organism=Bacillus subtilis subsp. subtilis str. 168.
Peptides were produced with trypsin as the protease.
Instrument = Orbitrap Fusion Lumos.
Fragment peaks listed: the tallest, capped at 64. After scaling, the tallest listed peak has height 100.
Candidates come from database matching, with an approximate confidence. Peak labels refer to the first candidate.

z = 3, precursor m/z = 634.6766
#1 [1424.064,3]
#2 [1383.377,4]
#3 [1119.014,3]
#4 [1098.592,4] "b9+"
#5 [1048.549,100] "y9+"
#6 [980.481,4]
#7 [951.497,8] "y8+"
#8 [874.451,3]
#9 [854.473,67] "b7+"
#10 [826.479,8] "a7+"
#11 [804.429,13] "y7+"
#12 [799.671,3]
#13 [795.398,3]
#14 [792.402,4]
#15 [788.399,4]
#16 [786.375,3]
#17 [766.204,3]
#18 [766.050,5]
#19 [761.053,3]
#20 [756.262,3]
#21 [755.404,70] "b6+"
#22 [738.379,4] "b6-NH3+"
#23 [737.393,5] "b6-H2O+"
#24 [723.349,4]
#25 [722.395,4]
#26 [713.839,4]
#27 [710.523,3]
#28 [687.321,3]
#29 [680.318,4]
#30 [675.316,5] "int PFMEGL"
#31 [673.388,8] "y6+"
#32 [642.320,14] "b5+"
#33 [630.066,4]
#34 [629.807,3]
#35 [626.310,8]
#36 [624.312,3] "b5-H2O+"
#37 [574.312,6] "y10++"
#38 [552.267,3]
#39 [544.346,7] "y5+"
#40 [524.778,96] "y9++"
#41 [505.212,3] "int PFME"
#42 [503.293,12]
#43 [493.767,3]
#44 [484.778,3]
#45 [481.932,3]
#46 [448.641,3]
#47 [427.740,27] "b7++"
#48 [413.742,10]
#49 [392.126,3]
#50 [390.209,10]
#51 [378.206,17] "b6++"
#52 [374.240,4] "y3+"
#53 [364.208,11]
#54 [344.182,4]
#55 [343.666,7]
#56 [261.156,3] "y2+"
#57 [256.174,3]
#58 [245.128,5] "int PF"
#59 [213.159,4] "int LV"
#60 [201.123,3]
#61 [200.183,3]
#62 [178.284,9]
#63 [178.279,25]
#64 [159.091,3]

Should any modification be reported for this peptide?
No modification to report.

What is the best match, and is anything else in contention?
ELRDQLVPFMEGLLNK
Confidence in the match: very strong, 99%
Lower-ranked matches: n/a

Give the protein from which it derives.
UTP--glucose-1-phosphate uridylyltransferase (gtaB, Q05852), residues 274 to 289 (shared; other genes: 1).

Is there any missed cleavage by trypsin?
The chain stayed uncut after R3, which makes 1.

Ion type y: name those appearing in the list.
y2, y3, y5, y6, y7, y8, y9 and y10.